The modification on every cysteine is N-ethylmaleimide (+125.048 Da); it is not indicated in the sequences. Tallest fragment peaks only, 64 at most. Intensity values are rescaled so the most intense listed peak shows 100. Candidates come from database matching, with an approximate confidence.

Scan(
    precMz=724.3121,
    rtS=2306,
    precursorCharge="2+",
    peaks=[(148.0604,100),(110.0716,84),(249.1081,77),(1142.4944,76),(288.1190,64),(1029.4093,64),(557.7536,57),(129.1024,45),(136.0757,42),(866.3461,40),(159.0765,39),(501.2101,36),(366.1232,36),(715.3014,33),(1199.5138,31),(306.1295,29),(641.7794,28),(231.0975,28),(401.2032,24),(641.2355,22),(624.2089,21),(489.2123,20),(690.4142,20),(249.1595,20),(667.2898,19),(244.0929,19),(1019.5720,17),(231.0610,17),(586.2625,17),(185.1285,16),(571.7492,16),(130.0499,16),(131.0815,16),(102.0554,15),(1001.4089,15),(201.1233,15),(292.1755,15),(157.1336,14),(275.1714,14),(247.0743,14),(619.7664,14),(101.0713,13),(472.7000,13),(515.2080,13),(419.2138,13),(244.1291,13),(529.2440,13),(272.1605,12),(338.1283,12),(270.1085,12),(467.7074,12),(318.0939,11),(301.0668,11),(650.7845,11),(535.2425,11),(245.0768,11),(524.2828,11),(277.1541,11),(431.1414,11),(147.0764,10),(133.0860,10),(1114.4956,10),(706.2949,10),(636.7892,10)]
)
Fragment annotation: E immonium (102.0554), H immonium (110.0716), y_1-H2O (130.0499), int. GT-CO (131.0815), Y immonium (136.0757), y_1 (148.0604), int. GT (159.0765), y_2-H2O (231.0975), y_2 (249.1081), int. YL-CO (249.1595), int. LGT (272.1605), int. YL (277.1541), y_3-H2O (288.1190), y_3 (306.1295), a_2 (338.1283), b_2 (366.1232), y_4-H2O (401.2032), y_4 (419.2138), b_6(2+) (515.2080), b_7(2+) (571.7492), b_4 (624.2089), b_9-H2O(2+) (641.7794), b_9(2+) (650.7845), p-H2O(2+) (715.3014), b_5 (866.3461), a_6 (1001.4089), b_6 (1029.4093), a_7 (1114.4956), b_7 (1142.4944), b_8 (1199.5138)
Sequence: HCEEK(+114.04)YLGTE, 0.99
Molecular formula: C61H90N16O23S | Calculated mass: 1446.6085 Da | Cleavages seen: 7 of 9 | Protein: ZZ-type domain-containing protein (sqst-1, Q22436) | Location: 391-400 | Species: Caenorhabditis elegans | Neutral mass: 1446.610 Da | Cleavage: one end was not made by the enzyme | Order not fixed by the main ion series: H1-C2

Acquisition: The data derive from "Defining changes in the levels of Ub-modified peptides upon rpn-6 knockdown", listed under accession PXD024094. Sample species: Caenorhabditis elegans. Experimental condition: material: whole worms; genotype: wild type; time: day 5 of adulthood; extract: diGly (K-ε-GG) peptide enrichment; treatment: rpn-6 RNAi. Digestion of the proteins employed trypsin. Which instrument and fragmentation? Q Exactive HF and HCD.